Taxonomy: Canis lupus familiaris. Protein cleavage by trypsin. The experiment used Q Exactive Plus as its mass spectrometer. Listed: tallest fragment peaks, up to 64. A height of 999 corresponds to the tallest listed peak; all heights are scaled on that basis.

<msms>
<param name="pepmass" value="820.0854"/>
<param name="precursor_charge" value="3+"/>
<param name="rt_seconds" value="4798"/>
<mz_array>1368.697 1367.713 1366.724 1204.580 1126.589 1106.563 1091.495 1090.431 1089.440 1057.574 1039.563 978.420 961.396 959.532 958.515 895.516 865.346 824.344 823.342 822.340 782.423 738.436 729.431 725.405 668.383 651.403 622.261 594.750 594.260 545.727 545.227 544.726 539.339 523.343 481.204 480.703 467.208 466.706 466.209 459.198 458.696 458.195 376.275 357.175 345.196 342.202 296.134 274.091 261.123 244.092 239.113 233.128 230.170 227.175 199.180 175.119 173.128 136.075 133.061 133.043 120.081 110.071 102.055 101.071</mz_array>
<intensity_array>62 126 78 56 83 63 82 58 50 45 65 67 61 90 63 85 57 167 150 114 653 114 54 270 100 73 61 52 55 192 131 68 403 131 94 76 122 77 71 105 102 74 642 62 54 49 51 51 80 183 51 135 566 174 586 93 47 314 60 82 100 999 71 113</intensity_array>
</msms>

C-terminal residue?
K, lysine.

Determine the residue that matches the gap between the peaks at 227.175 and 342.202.
The two peaks differ by 115.027; this matches aspartate (D), residue mass 115.027.

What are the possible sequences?
LIDQYGTHYLQSGSLGGEYK(+229.16)
Confidence: firm

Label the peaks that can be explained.
y1: 376.275
y2: 539.339
y3: 668.383
y4: 725.405
y5: 782.423
y6: 895.516
y8: 1039.563
y9: 1126.589
y11: 1367.713
b2: 227.175
b3: 342.202
b10: 1204.580
a2: 199.180
internal TH: 239.113
internal DQ: 244.092
internal GTH: 296.134
internal IDQ: 357.175
internal YGTH: 459.198
imm(Q): 101.071
imm(E): 102.055
imm(H): 110.071
imm(Y): 136.075
cleaved tag: 230.170

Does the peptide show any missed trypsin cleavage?
None were missed.

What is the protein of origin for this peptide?
Complement component C7 (C7, A0A8P0T2K7), residues 295 to 314 (not unique: other genes encoding it, 7).

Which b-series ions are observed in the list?
b2, b3 and b10.

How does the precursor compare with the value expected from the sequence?
m/z (calc) = 820.0866; error = -1.4 ppm.